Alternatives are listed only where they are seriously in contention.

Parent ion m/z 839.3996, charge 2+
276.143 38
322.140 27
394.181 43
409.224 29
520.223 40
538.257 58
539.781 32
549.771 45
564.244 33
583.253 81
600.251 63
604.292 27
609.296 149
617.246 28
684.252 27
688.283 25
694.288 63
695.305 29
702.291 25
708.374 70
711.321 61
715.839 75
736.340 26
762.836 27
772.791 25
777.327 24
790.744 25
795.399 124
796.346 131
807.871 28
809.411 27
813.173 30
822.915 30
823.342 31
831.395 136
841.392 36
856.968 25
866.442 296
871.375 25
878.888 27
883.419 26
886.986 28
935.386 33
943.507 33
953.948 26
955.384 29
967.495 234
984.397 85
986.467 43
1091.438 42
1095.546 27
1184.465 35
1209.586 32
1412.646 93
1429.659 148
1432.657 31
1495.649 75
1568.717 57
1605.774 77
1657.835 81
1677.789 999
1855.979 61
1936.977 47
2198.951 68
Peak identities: 409.224 (y3), 538.257 (y4), 609.296 (y5), 708.374 (y6), 795.399 (y7), 866.442 (y8), 967.495 (y9), 1095.546 (y10), 1209.586 (y11), 1429.659 (y13), 583.253 (b5), 711.321 (b6), 1412.646 (y13-NH3), 394.181 (b3-H2O), 694.288 (b6-NH3), 1677.789 (precursor), 322.140 (int(TYG))
Likeliest peptide: FTYGNQTASVAEFSR
Confidence: 99%
Not ruled out: nothing close
Elemental formula: C74H108N20O25 | Theoretical neutral mass: 1676.7794 Da | Precursor error: +3.1 ppm | Matched intensity: 56% | Backbone bonds with an ion: 10 of 14 | Species: Flavobacterium johnsoniae | Order not shown by the fragments: F1-T2, Y3-G4, F13-R15

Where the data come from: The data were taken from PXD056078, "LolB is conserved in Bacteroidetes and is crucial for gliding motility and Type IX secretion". The sample was prepared from Flavobacterium johnsoniae. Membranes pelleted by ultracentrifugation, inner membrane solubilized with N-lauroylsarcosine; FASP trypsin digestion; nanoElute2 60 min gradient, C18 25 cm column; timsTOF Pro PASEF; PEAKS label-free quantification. Digestion of the proteins employed trypsin. Data were collected on timsTOF Pro.